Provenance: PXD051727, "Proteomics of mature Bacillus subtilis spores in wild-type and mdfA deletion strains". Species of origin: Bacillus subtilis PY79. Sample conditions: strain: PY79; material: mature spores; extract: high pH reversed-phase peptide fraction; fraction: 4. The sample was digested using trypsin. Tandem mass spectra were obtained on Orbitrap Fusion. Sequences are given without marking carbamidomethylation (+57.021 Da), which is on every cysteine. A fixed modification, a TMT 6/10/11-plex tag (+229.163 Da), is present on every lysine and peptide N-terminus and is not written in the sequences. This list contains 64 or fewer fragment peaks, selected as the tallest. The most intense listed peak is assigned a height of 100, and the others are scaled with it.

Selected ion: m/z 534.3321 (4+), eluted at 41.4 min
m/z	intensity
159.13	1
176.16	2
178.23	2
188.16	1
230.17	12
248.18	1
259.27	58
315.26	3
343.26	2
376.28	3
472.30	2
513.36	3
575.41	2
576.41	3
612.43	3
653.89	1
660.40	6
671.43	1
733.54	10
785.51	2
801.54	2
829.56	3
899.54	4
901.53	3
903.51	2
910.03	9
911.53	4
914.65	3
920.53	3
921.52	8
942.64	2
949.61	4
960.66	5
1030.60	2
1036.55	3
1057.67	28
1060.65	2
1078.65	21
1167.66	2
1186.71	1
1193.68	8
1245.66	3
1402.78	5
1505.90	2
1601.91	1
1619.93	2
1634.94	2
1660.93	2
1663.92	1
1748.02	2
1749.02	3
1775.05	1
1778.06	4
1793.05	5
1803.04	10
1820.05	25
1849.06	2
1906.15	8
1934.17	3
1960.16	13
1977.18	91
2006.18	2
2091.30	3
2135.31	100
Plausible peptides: {"IEKLNETDKK": "90%"}
Mods: only the fixed ones
Precursor mass error: -8.8 ppm
Intensity explained: 13%
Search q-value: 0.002
Protein's organism: Bacillus subtilis
Measured neutral mass: 2133.299 Da
Order not fixed by the main ion series: T7-D8
Fragment assignments:
m/z 376.28: y1
m/z 733.54: y2
m/z 949.61: y4
m/z 1078.65: y5
m/z 343.26: b1
m/z 472.30: b2
m/z 829.56: b3
m/z 942.64: b4
m/z 1060.65: y5-H2O
m/z 1775.05: y9-NH3
m/z 315.26: a1
m/z 914.65: a4
m/z 230.17: intact tag